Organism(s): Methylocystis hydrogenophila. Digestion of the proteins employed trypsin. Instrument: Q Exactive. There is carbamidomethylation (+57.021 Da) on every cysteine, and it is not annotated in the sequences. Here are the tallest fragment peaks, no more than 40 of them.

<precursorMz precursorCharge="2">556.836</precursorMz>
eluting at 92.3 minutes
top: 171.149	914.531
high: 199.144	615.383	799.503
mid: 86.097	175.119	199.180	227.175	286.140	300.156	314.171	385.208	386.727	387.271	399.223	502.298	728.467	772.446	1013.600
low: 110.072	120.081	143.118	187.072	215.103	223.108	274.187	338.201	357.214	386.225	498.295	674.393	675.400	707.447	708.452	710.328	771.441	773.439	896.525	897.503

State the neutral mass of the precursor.
That works out to 1111.657 Da: (m/z − 1.00728) × 2.

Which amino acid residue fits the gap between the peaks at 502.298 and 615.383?
Spacing 113.085 -> leucine or isoleucine (L/I), residue mass 113.084.

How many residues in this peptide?
The peptide is 10 residues long.

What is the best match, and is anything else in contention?
VVDAILDLVR [confident, 99%]

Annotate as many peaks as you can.
immonium L/I: 86.097
a2+: 171.149
y1+: 175.119
int DA: 187.072
b2+: 199.144
int IL-CO: 199.180
int VD: 215.103
int IL: 227.175
y2+: 274.187
int VDA: 286.140
int DAI: 300.156
b3+: 314.171
a4+: 357.214
b4+: 385.208
y3+: 387.271
int VDAI: 399.223
b5+: 498.295
y4+: 502.298
y5+: 615.383
y6+: 728.467
y7+: 799.503
y8-H2O+: 896.525
y8-NH3+: 897.503
y8+: 914.531
y9+: 1013.600

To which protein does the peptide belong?
ATPase (LMG27198_22440, A0A9W6GUE3, Methylocystis echinoides), residues 240 to 249; number of other genes with the same peptide: 2.

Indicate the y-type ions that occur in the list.
y1, y2, y3, y4, y5, y6, y7, y8 and y9.

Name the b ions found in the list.
b2, b3, b4 and b5.